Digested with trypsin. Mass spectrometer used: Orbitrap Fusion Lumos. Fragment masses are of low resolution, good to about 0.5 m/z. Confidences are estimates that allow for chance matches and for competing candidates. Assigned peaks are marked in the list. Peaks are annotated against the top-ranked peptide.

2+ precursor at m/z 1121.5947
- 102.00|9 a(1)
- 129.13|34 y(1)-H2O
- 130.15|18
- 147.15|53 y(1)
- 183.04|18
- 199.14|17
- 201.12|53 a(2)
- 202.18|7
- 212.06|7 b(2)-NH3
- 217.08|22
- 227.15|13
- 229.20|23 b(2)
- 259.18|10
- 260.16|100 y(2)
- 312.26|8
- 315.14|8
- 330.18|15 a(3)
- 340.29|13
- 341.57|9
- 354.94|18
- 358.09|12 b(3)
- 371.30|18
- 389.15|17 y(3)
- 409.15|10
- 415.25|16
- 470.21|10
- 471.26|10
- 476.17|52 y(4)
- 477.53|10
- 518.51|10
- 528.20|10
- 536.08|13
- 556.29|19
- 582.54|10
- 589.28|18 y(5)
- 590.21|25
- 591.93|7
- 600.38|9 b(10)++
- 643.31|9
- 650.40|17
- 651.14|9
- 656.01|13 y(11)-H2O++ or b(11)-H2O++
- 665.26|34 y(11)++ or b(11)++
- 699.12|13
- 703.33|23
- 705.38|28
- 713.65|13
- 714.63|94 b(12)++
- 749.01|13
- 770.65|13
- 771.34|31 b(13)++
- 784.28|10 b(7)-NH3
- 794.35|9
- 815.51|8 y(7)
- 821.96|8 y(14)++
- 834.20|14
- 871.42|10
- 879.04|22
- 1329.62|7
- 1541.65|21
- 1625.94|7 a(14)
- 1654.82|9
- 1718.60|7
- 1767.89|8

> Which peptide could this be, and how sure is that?
  EVEENEALREEVILLSELK (confidence 0.99)

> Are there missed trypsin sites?
1 missed: after R9.

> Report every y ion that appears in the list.
y1, y2, y3, y4, y5, y7 and y14.